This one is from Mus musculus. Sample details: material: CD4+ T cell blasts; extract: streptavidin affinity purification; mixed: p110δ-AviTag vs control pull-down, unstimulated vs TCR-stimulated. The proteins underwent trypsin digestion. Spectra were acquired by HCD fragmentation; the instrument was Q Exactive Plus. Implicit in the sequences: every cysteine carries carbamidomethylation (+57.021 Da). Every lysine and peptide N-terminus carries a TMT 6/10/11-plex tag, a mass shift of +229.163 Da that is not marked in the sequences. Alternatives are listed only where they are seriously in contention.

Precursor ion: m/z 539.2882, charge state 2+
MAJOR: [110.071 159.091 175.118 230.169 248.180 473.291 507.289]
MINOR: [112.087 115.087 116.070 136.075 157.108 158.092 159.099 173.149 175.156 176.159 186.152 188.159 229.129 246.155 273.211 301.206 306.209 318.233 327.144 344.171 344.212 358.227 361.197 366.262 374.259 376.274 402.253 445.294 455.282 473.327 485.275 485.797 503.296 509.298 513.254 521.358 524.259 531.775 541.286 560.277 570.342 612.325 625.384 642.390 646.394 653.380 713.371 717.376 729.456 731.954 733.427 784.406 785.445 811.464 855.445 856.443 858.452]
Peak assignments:
mz,ion
507.29,precursor-CH4SO(2+)
230.17,tag ion
175.12,y1
473.29,b3
159.09,immonium W
653.38,b5-CH4SO
158.09,y1-NH3
344.17,y2-NH3
301.21,b1
402.25,b2
273.21,a1
361.20,y2
112.09,immonium R-NH3
713.37,y6-CH4SO
541.29,y4-CH4SO
445.29,a3
374.26,a2
717.38,b5
570.34,b4
157.11,y1-H2O
455.28,b3-H2O
612.33,y5-CH4SO
Likeliest peptide: ATAPM[Oxidation]WR
Assignment confidence: very strong
Monoisotopic mass: 1076.5640 Da | Precursor error: -2.0 ppm | Share of listed intensity explained: 59% | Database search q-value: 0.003 | From protein: Transformation/transcription domain-associated protein (Trrap, Q80YV3) | Taxon: Mus musculus | Order not shown by the fragments: none